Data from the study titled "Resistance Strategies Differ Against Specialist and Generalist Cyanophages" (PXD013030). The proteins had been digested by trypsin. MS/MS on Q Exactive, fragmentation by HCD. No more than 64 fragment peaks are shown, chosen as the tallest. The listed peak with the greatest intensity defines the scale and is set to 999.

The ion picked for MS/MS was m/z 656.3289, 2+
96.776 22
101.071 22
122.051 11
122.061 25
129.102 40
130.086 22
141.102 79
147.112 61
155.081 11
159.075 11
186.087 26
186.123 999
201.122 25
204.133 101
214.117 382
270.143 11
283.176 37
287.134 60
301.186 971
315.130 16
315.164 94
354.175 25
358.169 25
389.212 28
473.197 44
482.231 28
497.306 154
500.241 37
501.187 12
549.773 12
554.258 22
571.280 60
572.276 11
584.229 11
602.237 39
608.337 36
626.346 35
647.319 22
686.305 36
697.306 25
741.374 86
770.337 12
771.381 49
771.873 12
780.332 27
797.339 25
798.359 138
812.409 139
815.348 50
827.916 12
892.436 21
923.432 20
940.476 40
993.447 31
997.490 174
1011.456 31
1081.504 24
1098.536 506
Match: [Carbamidomethyl]-GVTGQADEPVPGK (about even)
Observed mass: 1310.643 Da
Identified fragments:
96.776 22 [?]
101.071 22 [immonium Q]
122.051 11 [?]
122.061 25 [?]
129.102 40 [y1-18]
130.086 22 [y1-17]
141.102 79 [?]
147.112 61 [y1]
155.081 11 [int. PG]
159.075 11 [int. TG]
186.087 26 [int. GQ]
186.123 999 [a2]
201.122 25 [int. VT]
204.133 101 [y2]
214.117 382 [b2]
270.143 11 [?]
283.176 37 [y3-18]
287.134 60 [int. TGQ]
301.186 971 [y3]
315.130 16 [int. QAD]
315.164 94 [b3]
354.175 25 [b4-18]
358.169 25 [int. TGQA]
389.212 28 [?]
473.197 44 [?]
482.231 28 [b5-18]
497.306 154 [y5]
500.241 37 [b5]
501.187 12 [?]
549.773 12 [y11(2+)]
554.258 22 [b6-17]
571.280 60 [b6]
572.276 11 [?]
584.229 11 [?]
602.237 39 [?]
608.337 36 [y6-18]
626.346 35 [y6]
647.319 22 [p-18(2+)]
686.305 36 [b7]
697.306 25 [?]
741.374 86 [y7]
770.337 12 [?]
771.381 49 [?]
771.873 12 [?]
780.332 27 [?]
797.339 25 [b8-18]
798.359 138 [?]
812.409 139 [y8]
815.348 50 [b8]
827.916 12 [?]
892.436 21 [?]
923.432 20 [?]
940.476 40 [y9]
993.447 31 [?]
997.490 174 [y10]
1011.456 31 [?]
1081.504 24 [y11-17]
1098.536 506 [y11]